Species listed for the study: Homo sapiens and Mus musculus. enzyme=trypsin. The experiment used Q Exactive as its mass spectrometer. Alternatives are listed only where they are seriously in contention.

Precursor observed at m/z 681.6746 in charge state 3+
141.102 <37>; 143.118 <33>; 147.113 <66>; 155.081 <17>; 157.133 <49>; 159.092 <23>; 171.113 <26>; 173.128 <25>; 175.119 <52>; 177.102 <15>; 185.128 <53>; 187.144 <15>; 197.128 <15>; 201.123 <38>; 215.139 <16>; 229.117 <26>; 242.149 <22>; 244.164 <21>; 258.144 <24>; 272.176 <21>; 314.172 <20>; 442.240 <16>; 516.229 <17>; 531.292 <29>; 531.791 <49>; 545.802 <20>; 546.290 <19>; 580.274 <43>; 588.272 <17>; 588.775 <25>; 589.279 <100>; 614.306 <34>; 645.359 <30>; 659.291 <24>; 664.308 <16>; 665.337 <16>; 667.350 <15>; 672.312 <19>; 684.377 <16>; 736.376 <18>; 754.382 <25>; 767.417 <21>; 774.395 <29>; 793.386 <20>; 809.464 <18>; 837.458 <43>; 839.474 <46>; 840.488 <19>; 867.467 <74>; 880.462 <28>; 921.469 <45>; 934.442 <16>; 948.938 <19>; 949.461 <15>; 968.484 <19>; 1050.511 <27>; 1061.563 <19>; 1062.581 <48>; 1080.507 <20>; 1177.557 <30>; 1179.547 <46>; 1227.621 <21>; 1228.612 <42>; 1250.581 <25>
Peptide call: VEGRPGASLPPLDLQALEK and an iron(III) ion in place of three protons (+52.911 Da), position not fixed by the fragments
Certainty: 40%
Also possible: something unlisted (prob. 60%)
Neutral mass: 2042.002 Da
What each peak is: 147.113 = y1, 201.123 = a2, 229.117 = b2, 258.144 = a3, 314.172 = int ALE, 442.240 = b4, 531.292 = b11^2, 588.775 = y10^2, 667.350 = b7, 736.376 = b8-H2O, 754.382 = b8, 839.474 = a9, 867.467 = b9, 1061.563 = b11